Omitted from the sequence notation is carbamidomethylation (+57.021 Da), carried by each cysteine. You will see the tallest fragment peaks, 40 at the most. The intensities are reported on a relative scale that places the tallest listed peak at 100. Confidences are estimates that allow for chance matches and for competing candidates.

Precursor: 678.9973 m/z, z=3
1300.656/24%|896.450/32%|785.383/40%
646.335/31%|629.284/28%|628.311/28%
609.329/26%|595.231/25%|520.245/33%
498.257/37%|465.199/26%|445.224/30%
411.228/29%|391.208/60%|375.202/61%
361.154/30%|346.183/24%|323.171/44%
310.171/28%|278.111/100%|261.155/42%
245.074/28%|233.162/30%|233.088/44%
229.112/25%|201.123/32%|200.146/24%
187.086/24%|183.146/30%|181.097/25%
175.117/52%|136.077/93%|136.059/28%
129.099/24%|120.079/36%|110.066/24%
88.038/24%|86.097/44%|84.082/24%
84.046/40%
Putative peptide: YNLFVVEDAAQGVMSTYK [probable, 90%]
Share of listed intensity explained: 37%; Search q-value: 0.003
Identified fragments: 84.05 E-H2O immonium, 86.10 L/I immonium, 88.04 D immonium, 120.08 F immonium, 136.08 Y immonium, 278.11 b2, 310.17 y2, 375.20 int(NLF), 411.23 y3, 498.26 y4, 785.38 y7

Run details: In terms of species, the sample is from Klebsiella pneumoniae. Sample conditions: extract: phosphopeptide enrichment. The peptides come from proteins digested with trypsin. The data come from TripleTOF 5600.